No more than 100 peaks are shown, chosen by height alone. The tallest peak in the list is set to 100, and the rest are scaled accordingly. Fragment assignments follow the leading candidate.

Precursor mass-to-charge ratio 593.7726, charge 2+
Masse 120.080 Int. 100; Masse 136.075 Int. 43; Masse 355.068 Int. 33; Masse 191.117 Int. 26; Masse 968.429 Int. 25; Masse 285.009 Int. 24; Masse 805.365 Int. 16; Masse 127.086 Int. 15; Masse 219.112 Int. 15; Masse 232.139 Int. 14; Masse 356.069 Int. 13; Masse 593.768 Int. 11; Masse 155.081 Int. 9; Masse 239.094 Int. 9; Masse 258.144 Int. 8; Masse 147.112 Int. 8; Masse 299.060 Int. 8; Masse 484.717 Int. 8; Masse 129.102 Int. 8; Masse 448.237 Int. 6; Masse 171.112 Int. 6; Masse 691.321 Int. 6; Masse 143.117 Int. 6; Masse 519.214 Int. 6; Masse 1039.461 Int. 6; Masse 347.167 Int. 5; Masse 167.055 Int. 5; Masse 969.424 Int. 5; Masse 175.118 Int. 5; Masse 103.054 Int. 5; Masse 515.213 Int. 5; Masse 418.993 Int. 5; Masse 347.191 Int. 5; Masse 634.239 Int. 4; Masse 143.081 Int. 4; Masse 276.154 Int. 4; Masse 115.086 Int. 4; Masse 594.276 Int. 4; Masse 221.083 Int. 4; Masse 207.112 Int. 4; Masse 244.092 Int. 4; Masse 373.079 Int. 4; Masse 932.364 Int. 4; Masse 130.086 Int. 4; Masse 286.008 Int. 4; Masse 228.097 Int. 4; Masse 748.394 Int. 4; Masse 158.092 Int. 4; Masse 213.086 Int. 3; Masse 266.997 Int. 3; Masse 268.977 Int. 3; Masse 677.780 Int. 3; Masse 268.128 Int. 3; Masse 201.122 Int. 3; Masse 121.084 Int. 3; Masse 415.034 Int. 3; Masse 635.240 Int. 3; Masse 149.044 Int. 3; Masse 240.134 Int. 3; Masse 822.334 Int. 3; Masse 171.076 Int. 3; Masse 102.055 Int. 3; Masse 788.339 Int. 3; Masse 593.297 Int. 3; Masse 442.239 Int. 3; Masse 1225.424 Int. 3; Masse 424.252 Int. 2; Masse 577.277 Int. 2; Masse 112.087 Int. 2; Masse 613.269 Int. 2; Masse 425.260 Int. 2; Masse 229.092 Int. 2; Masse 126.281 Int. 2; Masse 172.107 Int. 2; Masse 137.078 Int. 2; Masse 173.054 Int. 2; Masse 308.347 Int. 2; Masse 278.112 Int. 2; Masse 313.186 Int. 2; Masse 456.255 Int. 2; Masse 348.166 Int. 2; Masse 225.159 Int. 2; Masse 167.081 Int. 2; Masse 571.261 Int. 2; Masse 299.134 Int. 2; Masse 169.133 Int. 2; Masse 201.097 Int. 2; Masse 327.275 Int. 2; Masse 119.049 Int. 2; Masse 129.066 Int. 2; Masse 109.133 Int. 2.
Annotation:
m/z 120.080: Imm-F
m/z 136.075: Imm-Y
m/z 191.117: a2
m/z 968.429: y8
m/z 805.365: y7
m/z 219.112: b2
m/z 593.768: precursor++
m/z 258.144: y2-H2O
m/z 147.112: y1
m/z 484.717: y8++
m/z 129.102: y1-H2O
m/z 448.237: y4
m/z 691.321: y6
m/z 1039.461: y9
m/z 969.424: y8 13C
m/z 347.191: y3
m/z 276.154: y2
m/z 244.092: int. NE
m/z 130.086: y1-NH3
m/z 121.084: Imm-F 13C
m/z 822.334: b7-H2O
m/z 102.055: Imm-E
m/z 788.339: y7-NH3
m/z 577.277: y5
m/z 229.092: int. NN
m/z 137.078: Imm-Y 13C
m/z 278.112: int. YN
m/z 201.097: int. NN-CO
Best candidate: FAYNNETAEK
Confidence: almost certain
Formula: C52H75N13O19
Monoisotopic mass: 1185.5302 Da
Neutral mass: 1185.531 Da

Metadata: The sample analysed here came from Brugia malayi. Sample details: material: whole worms; time: adult male; treatment: PNGase F deglycosylation in 18O water; extract: total tryptic peptides (no enrichment). The proteins had been digested by trypsin. Note that the instrument was Q Exactive.